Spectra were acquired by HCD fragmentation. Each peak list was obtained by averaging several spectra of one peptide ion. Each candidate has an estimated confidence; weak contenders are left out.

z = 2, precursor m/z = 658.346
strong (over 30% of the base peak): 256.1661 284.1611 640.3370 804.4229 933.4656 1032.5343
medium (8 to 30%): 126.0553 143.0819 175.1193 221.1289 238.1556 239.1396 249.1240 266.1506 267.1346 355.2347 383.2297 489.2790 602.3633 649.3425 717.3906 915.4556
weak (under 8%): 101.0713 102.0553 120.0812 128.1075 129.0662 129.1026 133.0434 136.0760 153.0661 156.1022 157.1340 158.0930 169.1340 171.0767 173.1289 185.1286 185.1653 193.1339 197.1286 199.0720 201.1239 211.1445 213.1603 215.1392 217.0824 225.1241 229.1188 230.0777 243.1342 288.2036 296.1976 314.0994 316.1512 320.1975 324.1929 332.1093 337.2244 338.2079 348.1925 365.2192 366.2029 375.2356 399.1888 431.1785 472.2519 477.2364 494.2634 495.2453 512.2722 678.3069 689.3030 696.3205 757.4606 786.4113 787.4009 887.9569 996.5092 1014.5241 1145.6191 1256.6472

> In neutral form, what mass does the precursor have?
1314.677 Da [(m/z − 1.00728) × 2].

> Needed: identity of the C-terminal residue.
Arginine (R)

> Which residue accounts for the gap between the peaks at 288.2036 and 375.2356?
Peak-to-peak difference 87.0320; matches serine (S), residue mass 87.0320.

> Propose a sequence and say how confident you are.
1. [Acetyl]-QLVESDINSLR (near certain, 99%)

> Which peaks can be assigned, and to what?
101.0713 immonium Q; 102.0553 immonium E; 143.0819 a1; 158.0930 y1-NH3; 171.0767 b1; 173.1289 internal SL-CO; 175.1193 y1; 185.1653 internal LV-CO; 199.0720 internal ES-H2O; 201.1239 internal SL; 213.1603 internal LV; 217.0824 internal ES; 229.1188 internal VE; 256.1661 a2; 266.1506 b2-H2O; 267.1346 b2-NH3; 284.1611 b2; 288.2036 y2; 314.0994 internal ESD-H2O; 316.1512 internal VES; 332.1093 internal ESD; 355.2347 a3; 365.2192 b3-H2O; 366.2029 b3-NH3; 375.2356 y3; 383.2297 b3; 431.1785 internal VESD; 472.2519 y4-NH3; 489.2790 y4; 494.2634 b4-H2O; 495.2453 b4-NH3; 512.2722 b4; 602.3633 y5; 649.3425 precursor-H2O^2+; 696.3205 b6-H2O; 717.3906 y6; 786.4113 y7-H2O; 787.4009 y7-NH3; 804.4229 y7; 915.4556 y8-H2O; 933.4656 y8; 1014.5241 y9-H2O; 1032.5343 y9; 1145.6191 y10

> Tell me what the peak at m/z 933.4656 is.
The peak at m/z 933.4656 is y8: the last 8 residues (ESDINSLR), charge 1+.

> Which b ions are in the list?
b1, b2, b3 and b4.

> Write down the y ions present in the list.
y1, y2, y3, y4, y5, y6, y7, y8, y9 and y10.